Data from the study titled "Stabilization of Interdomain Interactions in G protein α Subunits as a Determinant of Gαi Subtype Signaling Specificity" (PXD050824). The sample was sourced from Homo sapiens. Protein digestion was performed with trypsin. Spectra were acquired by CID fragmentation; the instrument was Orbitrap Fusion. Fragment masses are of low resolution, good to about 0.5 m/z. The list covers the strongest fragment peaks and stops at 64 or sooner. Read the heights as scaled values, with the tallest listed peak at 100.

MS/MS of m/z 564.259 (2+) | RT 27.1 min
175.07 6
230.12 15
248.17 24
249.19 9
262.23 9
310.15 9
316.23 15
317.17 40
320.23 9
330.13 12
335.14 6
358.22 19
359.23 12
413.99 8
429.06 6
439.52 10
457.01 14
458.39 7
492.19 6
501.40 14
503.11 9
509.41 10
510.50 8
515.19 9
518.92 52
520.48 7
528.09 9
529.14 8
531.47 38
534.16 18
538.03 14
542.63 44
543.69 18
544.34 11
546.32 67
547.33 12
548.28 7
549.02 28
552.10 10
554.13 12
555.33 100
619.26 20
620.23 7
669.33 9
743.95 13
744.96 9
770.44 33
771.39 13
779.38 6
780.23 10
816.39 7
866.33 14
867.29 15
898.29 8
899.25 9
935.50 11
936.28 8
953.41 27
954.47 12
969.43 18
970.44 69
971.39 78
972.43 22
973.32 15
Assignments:
175.07,y1 +R
262.23,y2 +S
669.33,y5 +C[+57.0215]C[+57.0215]S
335.14,y5 2+
770.44,y6 +T
358.22,b1 +[+229.1629]-Q
619.26,b3 +TC[+57.0215]
779.38,b4 +C[+57.0215]
866.33,b5 +S
953.41,b6 +S
492.19,y4-NH3
330.13,a1
555.33,precursor-H2O 2+
620.23,b3 iso1
771.39,y6 iso1
954.47,b6 iso1
Possible identities:
- [+229.1629]-QTC[+57.0215]C[+57.0215]SSR | 0.98
PTMs: a TMT 6/10/11-plex tag on the N-terminus, carbamidomethylation on C3 and carbamidomethylation on C4 | Explained intensity: 25% | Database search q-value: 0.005 | Measured neutral mass: 1126.503 Da | Residues whose order the peaks leave open: none